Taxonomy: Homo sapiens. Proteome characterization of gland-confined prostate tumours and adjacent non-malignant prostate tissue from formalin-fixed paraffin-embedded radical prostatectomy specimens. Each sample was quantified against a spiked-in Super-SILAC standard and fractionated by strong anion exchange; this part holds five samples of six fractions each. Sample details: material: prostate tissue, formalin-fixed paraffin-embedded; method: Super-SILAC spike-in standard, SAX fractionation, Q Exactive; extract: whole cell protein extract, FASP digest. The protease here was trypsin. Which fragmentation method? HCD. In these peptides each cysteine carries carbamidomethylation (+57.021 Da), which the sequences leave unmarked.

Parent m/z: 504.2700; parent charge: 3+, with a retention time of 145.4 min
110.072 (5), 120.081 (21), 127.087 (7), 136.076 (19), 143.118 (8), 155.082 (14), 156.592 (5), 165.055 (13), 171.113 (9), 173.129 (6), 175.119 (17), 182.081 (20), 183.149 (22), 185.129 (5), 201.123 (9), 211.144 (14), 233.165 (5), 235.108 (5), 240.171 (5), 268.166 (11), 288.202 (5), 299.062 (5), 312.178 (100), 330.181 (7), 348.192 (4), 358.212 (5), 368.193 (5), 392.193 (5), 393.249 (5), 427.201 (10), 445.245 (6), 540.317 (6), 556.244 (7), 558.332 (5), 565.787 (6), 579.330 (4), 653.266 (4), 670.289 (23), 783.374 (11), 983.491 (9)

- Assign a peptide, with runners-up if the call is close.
  1. LGPLFSLLNEN[+0.9840]HR (prob. 99%)

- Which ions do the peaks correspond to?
  m/z 312.178: y2+
m/z 670.289: y5+
m/z 183.149: int(PL-CO)
m/z 120.081: imm. F
m/z 175.119: y1+
m/z 211.144: int(PL)
m/z 155.082: int(GP)
m/z 268.166: b3+
m/z 783.374: y6+
m/z 427.201: y3+
m/z 983.491: y8+
m/z 171.113: b2+
m/z 201.123: int(SL)
m/z 143.118: a2+
m/z 127.087: int(GP-CO)
m/z 330.181: int(LFS-H2O)
m/z 556.244: y4+
m/z 445.245: int(PLFS)
m/z 173.129: int(SL-CO)
m/z 565.787: y9++
m/z 240.171: a3+
m/z 110.072: imm. H
m/z 392.193: y6++
m/z 156.592: y2++
m/z 558.332: int(PLFSL)
m/z 358.212: int(PLF)
m/z 235.108: int(FS)
m/z 653.266: y5-NH3+
m/z 348.192: int(LFS)

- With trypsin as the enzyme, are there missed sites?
  None were missed.

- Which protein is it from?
  26S proteasome non-ATPase regulatory subunit 5 (PSMD5, Q16401), residues 46 to 58.